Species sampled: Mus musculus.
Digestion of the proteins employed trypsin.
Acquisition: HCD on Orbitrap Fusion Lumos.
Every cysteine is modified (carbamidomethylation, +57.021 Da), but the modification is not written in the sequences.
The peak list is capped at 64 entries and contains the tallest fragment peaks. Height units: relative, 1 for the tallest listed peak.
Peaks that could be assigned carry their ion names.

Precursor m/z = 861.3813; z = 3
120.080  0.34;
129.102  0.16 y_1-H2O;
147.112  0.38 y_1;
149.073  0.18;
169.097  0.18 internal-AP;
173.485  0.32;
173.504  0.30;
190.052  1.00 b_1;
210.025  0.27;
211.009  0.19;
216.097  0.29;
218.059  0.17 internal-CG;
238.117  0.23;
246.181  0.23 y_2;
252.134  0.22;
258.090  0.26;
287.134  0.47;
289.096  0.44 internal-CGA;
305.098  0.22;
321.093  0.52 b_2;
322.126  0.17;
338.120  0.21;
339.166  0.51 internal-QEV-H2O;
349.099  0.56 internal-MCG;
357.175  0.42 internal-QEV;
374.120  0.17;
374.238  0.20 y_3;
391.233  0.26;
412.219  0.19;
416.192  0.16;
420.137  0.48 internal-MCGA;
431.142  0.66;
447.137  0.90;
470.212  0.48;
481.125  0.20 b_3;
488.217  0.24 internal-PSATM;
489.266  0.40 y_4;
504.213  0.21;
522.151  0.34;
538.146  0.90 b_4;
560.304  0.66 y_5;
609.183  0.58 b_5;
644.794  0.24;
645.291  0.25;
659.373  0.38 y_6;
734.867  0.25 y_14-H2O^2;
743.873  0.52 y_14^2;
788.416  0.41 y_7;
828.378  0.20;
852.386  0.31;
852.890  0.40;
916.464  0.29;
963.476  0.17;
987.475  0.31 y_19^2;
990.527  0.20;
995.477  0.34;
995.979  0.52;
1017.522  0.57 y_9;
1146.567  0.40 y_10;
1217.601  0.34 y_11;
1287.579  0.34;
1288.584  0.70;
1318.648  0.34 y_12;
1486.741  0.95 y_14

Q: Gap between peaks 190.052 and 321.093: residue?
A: A gap of 131.041 fits methionine (M), residue mass 131.040.

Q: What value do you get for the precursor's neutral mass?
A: Result 2581.122 Da; calc: (m/z − 1.00728) × 3.

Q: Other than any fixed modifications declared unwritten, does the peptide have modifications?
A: Yes, the peptide has acetylation on the N-terminus and oxidation on M1.

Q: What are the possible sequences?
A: (ac)-M(ox)MCGAPSATMPATAETQEVADQVK (good, 90%) or (ac)-MM(ox)CGAPSATMPATAETQEVADQVK (speculative, 10%)

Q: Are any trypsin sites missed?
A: Missed sites: 0.

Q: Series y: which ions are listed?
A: y1, y2, y3, y4, y5, y6, y7, y9, y10, y11, y12, y14 and y19.